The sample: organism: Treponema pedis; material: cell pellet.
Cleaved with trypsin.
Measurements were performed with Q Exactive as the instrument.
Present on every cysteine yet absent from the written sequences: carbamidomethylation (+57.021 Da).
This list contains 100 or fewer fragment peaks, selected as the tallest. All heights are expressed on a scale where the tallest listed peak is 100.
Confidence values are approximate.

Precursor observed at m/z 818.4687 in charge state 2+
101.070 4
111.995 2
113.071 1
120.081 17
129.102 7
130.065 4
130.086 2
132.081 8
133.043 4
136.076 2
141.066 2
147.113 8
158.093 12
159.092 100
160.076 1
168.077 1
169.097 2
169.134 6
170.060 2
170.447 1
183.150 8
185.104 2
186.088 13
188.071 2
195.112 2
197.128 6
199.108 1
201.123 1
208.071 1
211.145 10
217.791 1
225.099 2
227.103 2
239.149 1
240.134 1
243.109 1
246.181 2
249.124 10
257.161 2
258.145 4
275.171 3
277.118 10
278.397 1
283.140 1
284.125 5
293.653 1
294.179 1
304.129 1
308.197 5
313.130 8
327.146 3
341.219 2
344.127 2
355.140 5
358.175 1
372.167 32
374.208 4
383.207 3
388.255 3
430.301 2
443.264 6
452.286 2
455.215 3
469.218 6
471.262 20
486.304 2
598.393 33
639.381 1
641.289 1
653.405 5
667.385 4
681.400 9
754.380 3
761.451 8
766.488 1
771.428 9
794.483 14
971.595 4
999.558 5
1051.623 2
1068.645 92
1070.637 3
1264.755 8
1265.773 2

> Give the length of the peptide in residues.
A total of 14 residues.

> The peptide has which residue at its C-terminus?
Lysine, symbol K.

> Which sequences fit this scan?
NAWPVPPLYPLIQK (prob. 99%)

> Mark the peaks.
imm. Q = 101.070 | y1-18 = 129.102 | y1-17 = 130.086 | imm. Y = 136.076 | y1 = 147.113 | a2 = 158.093 | imm. W = 159.092 | b2-18 = 168.077 | internal PV-28 = 169.134 | internal PL-28 = 183.150 | b2 = 186.088 | internal PP = 195.112 | internal PV = 197.128 | internal PL = 211.145 | y2-18 = 257.161 | y2-17 = 258.145 | y2 = 275.171 | internal PVP = 294.179 | internal PPL = 308.197 | b3-17 = 355.140 | b3 = 372.167 | internal PLY = 374.208 | internal WPV = 383.207 | y3 = 388.255 | internal PLIQ = 452.286 | b4 = 469.218 | internal PPLY = 471.262 | y8(2+) = 486.304 | y5 = 598.393 | internal PVPPLY = 667.385 | internal PPLYPL = 681.400 | y6 = 761.451 | y8 = 971.595 | y9-17 = 1051.623 | y9 = 1068.645 | y11 = 1264.755

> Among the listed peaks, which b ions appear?
b2, b3 and b4.

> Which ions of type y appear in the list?
y1, y2, y3, y5, y6, y8, y9 and y11.

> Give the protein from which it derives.
Phosphoribosylformylglycinamidine cyclo-ligase (purM, S5ZPE2, Treponema pedis), residues 277 to 290.

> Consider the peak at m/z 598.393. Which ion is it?
The peak at m/z 598.393 is assigned to y5, which represents the last 5 residues (PLIQK), charge 1+.